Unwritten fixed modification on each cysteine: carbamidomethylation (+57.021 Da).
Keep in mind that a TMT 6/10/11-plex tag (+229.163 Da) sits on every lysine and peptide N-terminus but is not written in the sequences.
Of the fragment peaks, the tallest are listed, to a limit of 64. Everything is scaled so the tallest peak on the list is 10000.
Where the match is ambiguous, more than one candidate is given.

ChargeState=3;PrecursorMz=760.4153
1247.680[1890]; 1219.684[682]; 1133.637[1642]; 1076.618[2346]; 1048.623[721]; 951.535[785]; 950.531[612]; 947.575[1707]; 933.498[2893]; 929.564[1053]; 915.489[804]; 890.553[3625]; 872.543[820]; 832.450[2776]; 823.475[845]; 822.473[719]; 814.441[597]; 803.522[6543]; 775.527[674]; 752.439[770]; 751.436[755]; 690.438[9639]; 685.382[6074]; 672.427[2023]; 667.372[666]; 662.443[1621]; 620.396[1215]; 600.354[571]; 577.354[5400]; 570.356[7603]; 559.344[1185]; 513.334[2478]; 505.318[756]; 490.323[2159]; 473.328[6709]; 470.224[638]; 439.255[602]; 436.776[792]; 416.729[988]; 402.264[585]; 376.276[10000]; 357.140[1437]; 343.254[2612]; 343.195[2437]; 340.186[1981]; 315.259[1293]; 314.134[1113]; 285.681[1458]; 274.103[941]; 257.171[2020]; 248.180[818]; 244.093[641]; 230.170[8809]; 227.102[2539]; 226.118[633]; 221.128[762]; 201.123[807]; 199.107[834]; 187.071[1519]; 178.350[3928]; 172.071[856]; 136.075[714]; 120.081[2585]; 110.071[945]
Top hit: IFSLLSGEGNVTFN(deam)GHK
Probability correct: 0.99
Other contenders: none
Modified residues: deamidation on N14; Monoisotopic mass: 2278.2363 Da; Protein match: WD repeat-containing protein 3 (WDR3, Q9UNX4)
Assigned peaks: [(376.276, "y1"), (513.334, "y2"), (257.171, "y2++"), (570.356, "y3"), (285.681, "y3++"), (685.382, "y4"), (343.195, "y4++"), (832.450, "y5"), (416.729, "y5++"), (933.498, "y6"), (343.254, "b1"), (490.323, "b2"), (577.354, "b3"), (690.438, "b4"), (803.522, "b5"), (890.553, "b6"), (947.575, "b7"), (1076.618, "b8"), (1133.637, "b9"), (1247.680, "b10"), (667.372, "y4-H2O"), (915.489, "y6-H2O"), (559.344, "b3-H2O"), (672.427, "b4-H2O"), (872.543, "b6-H2O"), (929.564, "b7-H2O"), (315.259, "a1"), (662.443, "a4"), (775.527, "a5"), (1048.623, "a8"), (1219.684, "a10"), (172.071, "GN internal"), (187.071, "GE internal"), (201.123, "SL internal"), (244.093, "GEG internal"), (274.103, "SGE internal"), (110.071, "immonium H"), (120.081, "immonium F"), (230.170, "intact tag")]

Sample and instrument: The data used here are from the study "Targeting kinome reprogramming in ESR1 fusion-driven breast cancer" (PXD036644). Organisms in this study: Homo sapiens and Mus musculus. Experimental condition: material: patient-derived xenograft tumor; clinical group: ER-positive breast cancer; fraction: 05. The digestion used trypsin. MS/MS on LTQ Orbitrap, fragmentation by HCD.